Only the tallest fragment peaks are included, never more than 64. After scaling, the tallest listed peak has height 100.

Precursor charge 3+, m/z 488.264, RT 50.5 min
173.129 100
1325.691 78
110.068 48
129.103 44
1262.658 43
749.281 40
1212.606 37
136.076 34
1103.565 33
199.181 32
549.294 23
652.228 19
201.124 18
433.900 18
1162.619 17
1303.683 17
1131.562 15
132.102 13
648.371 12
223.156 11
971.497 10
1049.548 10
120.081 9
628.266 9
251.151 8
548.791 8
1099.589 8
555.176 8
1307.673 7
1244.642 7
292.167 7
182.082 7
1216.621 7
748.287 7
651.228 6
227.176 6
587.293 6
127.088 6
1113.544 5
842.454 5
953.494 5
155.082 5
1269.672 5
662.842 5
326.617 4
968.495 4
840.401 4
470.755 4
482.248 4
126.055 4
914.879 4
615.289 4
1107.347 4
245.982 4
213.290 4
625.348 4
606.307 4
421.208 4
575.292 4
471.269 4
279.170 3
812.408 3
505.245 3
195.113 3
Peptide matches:
#1 SLYKEGHSKGPFL: 0.99
Elemental formula: C68H103N17O19 | Matched intensity: 30% | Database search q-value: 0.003 | Organism: Homo sapiens | Precursor neutral mass: 1461.770 Da | Order not shown by the fragments: S1-L2, G6-H7, S8-P11
Peak assignments: [(132.102, "y1+"), (279.170, "y2+"), (648.371, "y6+"), (842.454, "y8+"), (971.497, "y9+"), (1099.589, "y10+"), (1262.658, "y11+"), (201.124, "b2+"), (953.494, "y9-H2O+"), (1244.642, "y11-H2O+"), (173.129, "a2+"), (421.208, "YKE internal"), (120.081, "imm F"), (136.076, "imm Y")]

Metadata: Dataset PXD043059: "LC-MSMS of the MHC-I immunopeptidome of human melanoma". Species sampled: Homo sapiens. Experimental condition: extract: MHC class I immunoprecipitated peptides. Protease treatment was omitted before the peptides were measured. Instrument: orbitrap.